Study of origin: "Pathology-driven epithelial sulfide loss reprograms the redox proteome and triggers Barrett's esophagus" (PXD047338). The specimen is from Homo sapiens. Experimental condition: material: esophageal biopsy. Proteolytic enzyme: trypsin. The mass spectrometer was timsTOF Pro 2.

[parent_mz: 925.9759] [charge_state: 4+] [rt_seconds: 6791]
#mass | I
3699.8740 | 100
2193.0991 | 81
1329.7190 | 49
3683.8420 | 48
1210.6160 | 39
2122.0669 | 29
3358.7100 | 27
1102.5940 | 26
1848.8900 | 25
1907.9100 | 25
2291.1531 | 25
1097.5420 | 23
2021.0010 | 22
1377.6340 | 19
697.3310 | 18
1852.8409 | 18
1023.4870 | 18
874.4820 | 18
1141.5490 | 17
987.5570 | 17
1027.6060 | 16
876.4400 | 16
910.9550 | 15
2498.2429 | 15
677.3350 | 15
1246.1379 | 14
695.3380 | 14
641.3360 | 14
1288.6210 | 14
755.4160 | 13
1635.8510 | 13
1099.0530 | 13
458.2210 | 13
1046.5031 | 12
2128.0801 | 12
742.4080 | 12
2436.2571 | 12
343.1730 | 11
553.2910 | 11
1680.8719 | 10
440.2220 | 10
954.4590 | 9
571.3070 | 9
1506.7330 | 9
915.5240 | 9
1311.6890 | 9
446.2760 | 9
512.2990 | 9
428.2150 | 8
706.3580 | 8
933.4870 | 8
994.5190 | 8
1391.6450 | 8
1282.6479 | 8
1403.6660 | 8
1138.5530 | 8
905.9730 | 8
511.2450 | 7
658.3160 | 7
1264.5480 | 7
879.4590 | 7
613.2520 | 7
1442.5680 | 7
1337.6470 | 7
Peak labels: b12^2 at 641.34, y6-H2O at 677.34, y6 at 695.34, b7 at 742.41, y17^2 at 910.96, y18^2 at 954.46, b10 at 1097.54, b11 at 1210.62, y24^2 at 1246.14, b16 at 1680.87, y18 at 1907.91, y19 at 2021.00, y20 at 2122.07, y21 at 2193.10
Best candidate: QSKPVTTPEEIAQVATISAN(deam)GDKEIGNIISDAM(ox)KK
Match confidence: 70%
Close rivals: QSKPVTTPEEIAQVATISANGDKEIGN(deam)IISDAM(ox)KK [15%]; none of these [15%]